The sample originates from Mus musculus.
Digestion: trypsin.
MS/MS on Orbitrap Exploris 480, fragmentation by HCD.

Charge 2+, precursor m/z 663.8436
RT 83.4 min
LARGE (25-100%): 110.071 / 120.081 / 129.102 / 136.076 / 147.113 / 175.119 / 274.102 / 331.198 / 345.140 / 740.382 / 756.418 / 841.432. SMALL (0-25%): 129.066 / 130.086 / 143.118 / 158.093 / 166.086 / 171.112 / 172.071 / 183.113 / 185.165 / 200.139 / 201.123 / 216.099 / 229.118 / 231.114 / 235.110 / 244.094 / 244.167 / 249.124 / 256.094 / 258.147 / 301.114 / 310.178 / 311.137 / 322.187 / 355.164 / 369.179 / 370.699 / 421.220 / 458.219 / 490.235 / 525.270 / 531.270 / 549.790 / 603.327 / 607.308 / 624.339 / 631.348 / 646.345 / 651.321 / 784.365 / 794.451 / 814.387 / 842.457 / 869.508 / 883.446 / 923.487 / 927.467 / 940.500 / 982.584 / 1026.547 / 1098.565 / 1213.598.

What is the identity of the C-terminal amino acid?
R (arginine).

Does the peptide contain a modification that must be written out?
Negative.

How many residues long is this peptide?
The peptide has 11 residues.

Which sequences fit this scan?
IDGTVTHLWER
Confidence: confident

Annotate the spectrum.
175.12: y1 | 841.43: y6 | 110.07: immonium H | 274.10: int(DGT) | 740.38: y5 | 603.33: y4 | 1213.60: y10 | 1098.57: y9 | 940.50: y7 | 201.12: a2 | 229.12: b2 | 256.09: int(DGT-H2O) | 490.24: y3 | 549.79: y9²⁺ | 421.22: y6²⁺ | 607.31: y10²⁺ | 158.09: y1-NH3 | 369.18: b4-H2O | 258.15: a3 | 923.49: y7-NH3 | 370.70: y5²⁺
Another precursor seems to contribute: GNEVLYNGFTGR/2 at m/z 663.83, with 172.07: b2 | 301.11: b3 | 651.32: y6 | 814.39: y7 | 927.47: y8